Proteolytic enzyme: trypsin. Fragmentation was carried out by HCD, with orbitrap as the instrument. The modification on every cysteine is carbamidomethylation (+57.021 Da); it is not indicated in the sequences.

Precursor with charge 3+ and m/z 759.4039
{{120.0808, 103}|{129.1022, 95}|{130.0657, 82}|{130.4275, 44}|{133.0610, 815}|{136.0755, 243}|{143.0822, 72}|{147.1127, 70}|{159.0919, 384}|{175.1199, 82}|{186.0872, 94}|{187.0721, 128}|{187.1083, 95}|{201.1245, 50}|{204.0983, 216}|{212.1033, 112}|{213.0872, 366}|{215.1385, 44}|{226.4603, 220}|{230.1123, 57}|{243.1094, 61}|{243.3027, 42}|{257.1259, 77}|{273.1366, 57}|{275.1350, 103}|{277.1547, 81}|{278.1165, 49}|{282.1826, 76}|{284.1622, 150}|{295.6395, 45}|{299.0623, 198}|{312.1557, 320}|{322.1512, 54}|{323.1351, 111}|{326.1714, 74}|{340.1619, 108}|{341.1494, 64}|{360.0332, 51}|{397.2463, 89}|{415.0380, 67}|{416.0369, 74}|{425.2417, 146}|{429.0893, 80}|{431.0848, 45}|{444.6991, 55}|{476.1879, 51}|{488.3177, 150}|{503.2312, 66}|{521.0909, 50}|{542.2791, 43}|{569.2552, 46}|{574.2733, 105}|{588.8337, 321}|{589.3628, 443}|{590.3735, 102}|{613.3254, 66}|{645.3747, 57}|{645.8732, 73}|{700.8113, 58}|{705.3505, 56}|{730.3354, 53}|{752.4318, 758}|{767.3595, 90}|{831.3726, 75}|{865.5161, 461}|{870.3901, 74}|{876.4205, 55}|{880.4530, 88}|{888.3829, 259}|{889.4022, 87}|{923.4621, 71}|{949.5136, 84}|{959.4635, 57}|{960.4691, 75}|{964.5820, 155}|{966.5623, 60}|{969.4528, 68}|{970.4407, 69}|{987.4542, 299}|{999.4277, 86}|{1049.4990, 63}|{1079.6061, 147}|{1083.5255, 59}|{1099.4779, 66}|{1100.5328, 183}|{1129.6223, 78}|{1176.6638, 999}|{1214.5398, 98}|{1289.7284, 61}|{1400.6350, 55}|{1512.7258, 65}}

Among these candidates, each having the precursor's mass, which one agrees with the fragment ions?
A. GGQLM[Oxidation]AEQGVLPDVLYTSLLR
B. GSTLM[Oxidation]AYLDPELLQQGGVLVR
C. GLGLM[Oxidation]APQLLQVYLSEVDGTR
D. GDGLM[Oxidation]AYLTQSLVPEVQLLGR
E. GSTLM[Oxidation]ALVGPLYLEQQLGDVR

A - GGQLM[Oxidation]AEQGVLPDVLYTSLLR. In terms of matched b and y ions, the counts are 18 for A, 1 for B, 1 for C, 1 for D and 1 for E.

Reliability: 99%
Fragment annotation:
* 1176.6638 = y10
* 752.4318 = y6
* 865.5161 = y7
* 589.3628 = y5
* 213.0872 = int PD
* 588.8337 = y10++
* 312.1557 = int PDV
* 987.4542 = b10
* 888.3829 = b9
* 136.0755 = Imm-Y
* 1100.5328 = b11
* 964.5820 = y8
* 488.3177 = y4
* 1079.6061 = y9
* 425.2417 = int VLPD
* 574.2733 = b6
* 186.0872 = int GQ
* 175.1199 = y1
* 277.1547 = int LY
* 831.3726 = b8
* 870.3901 = b9-H2O
* 326.1714 = int LPD
* 645.8732 = y11++ iso1
* 923.4621 = b10-CH4SO
* 970.4407 = b10-NH3
* 969.4528 = b10-H2O
* 503.2312 = b5
* 1289.7284 = y11
* 243.1094 = b3
* 1083.5255 = b11-NH3
* 645.3747 = y11++
* 959.4635 = a10
* 201.1245 = int SL